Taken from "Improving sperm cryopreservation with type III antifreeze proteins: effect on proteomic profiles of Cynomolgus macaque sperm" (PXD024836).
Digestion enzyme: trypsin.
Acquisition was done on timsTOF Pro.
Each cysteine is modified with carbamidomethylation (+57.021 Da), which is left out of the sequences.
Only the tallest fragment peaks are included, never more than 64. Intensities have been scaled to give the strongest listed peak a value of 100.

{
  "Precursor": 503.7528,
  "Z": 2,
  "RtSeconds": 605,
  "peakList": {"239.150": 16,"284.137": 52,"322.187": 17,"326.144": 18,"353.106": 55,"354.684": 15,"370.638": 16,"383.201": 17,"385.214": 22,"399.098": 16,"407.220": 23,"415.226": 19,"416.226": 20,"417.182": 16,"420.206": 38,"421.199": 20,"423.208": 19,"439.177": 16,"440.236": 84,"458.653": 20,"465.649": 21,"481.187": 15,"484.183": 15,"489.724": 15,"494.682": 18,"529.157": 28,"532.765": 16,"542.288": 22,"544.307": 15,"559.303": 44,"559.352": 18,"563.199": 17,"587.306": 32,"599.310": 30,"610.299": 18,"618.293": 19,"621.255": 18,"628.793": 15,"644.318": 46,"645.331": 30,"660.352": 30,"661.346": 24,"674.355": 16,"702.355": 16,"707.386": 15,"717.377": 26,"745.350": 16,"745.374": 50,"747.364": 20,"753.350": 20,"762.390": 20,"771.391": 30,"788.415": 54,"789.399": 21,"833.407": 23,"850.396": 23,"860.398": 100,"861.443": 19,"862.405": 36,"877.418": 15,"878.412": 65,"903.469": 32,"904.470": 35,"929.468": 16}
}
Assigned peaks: y4 at 420.206 | y5^2 +F at 284.137 | y6 +W at 753.350 | y7 +P at 850.396 | b3 +RPW at 440.236 | b4 +F at 587.306 | b6 +TG at 745.374 | b7 +D at 860.398 | b3-NH3 at 423.208 | a6 at 717.377
Best candidate: RPWFTGDK
Probability: 98%
Modified residues: none
Calculated mass: 1005.5032 Da
Precursor mass error: -12.1 ppm
Explained intensity: 26%
Cleavages seen: 6 of 7
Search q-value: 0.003
Observed mass: 1005.491 Da